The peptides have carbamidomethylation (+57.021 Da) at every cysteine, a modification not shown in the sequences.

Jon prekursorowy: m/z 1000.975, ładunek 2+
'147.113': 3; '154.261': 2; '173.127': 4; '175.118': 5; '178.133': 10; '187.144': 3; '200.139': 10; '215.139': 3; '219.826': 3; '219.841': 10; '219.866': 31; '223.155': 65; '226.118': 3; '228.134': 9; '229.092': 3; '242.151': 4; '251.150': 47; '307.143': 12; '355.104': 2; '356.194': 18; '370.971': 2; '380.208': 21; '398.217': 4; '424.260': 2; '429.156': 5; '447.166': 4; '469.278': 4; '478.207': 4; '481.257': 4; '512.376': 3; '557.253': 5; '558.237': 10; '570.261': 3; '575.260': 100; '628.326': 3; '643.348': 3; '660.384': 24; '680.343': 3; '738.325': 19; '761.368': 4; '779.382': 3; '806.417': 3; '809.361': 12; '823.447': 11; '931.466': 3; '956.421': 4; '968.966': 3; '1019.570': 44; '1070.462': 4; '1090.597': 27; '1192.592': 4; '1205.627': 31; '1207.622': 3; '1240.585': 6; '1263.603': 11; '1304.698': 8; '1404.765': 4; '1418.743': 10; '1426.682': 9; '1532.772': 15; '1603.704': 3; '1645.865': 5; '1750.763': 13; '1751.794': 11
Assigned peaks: y1 +K = 147.113 | y2 +C = 307.143 | y4 +GN = 478.207 | y5 +P = 575.260 | y6 +Y = 738.325 | y7 +A = 809.361 | y8 +F = 956.421 | y9 +N = 1070.462 | y11 +GL = 1240.585 | y14 +TFD = 1603.704 | y15 +F = 1750.763 | b2 +HI = 251.150 | b3 +F = 398.217 | b6 +TFD = 761.368 | b8 +GL = 931.466 | b10 +NF = 1192.592 | b11 +A = 1263.603 | b12 +Y = 1426.682 | y5-NH3 = 558.237 | b3-H2O = 380.208 | b4-H2O = 481.257 | b5-H2O = 628.326 | a2 = 223.155 | int. PGNC = 429.156
Candidates:
- HIFTFDGLNFAYPGNCK (firm, 99%)
PTMs: only the fixed ones; Molecular formula: C93H129N23O25S; Calculated mass: 1999.9251 Da; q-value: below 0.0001; Organism: Drosophila melanogaster; Residues the ladder does not order: H1-I2, T4-D6, G7-L8, G14-N15
Likely interfering peptide: NLQLNNVDAPVYPQFLR (2+), giving y1 = 175.118 | b2 = 228.134 | b3 = 356.194 | b4 = 469.278 | y5 = 660.384 | y6 = 823.447 | y8 = 1019.570 | y9 = 1090.597 | y10 = 1205.627 | y11 = 1304.698 | y12 = 1418.743 | y14 = 1645.865

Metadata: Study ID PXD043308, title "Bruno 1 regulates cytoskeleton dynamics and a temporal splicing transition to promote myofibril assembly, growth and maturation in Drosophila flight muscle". The sample is from Drosophila melanogaster. Conditions of this sample: material: flight muscle. Enzyme used for proteolysis: trypsin. Which instrument and fragmentation? Q Exactive HF and HCD.